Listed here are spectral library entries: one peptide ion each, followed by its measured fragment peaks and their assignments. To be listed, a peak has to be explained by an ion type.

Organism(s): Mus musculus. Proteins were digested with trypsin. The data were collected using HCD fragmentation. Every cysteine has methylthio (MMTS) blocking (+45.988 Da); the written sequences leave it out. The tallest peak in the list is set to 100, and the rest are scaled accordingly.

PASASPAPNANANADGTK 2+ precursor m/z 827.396
{141.102, 19} "a2"
{147.113, 5} "y1"
{159.076, 4} "int(AS)"
{169.097, 30} "b2"
{185.092, 4} "int(SP)"
{212.103, 4} "int(PN)"
{238.119, 20} "b3-H2O"
{246.108, 6} "int(SAS)"
{256.129, 36} "b3"
{283.140, 4} "int(APN)"
{299.171, 5} "a4"
{305.181, 14} "y3"
{309.156, 19} "b4-H2O"
{317.145, 2} "int(ASAS)"
{327.166, 21} "b4"
{343.161, 5} "int(SASP)"
{386.203, 8} "a5"
{396.188, 32} "b5-H2O"
{414.198, 36} "b5"
{420.209, 5} "y4"
{491.245, 5} "y5"
{511.252, 6} "b6"
{536.755, 18} "y11++"
{564.278, 8} "b7-H2O"
{582.290, 12} "b7"
{605.287, 10} "y6"
{620.796, 7} "y13++"
{664.315, 6} "y14++"
{676.325, 8} "y7"
{790.366, 10} "y8"
{818.389, 6} "p-H2O++"
{861.404, 10} "y9"
{975.446, 5} "y10"
{1054.488, 5} "y11-H2O"
{1055.479, 10} "y11-NH3"
{1072.501, 81} "y11"
{1143.536, 18} "y12"
{1222.581, 6} "y13-H2O"
{1223.572, 13} "y13-NH3"
{1240.591, 100} "y13"
{1310.604, 4} "y14-NH3"
{1327.622, 20} "y14"
{1485.692, 9} "y16"
Assignment confidence: near certain, 99%

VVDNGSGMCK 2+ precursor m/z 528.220
{147.113, 2} "y1"
{171.149, 59} "a2"
{187.108, 1} "int(VD-CO)"
{199.144, 18} "b2"
{215.103, 2} "int(VD)"
{230.077, 1} "int(DN)"
{296.110, 6} "y2"
{314.171, 3} "b3"
{427.151, 3} "y3"
{478.685, 1} "y9++"
{484.172, 6} "y4"
{571.204, 4} "y5"
{628.225, 12} "y6"
{725.242, 2} "y7-NH3"
{742.268, 21} "y7"
{839.284, 5} "y8-H2O"
{840.269, 11} "y8-NH3"
{857.295, 100} "y8"
{938.354, 1} "y9-H2O"
{939.338, 3} "y9-NH3"
{956.363, 22} "y9"
Assignment confidence: near certain, 99%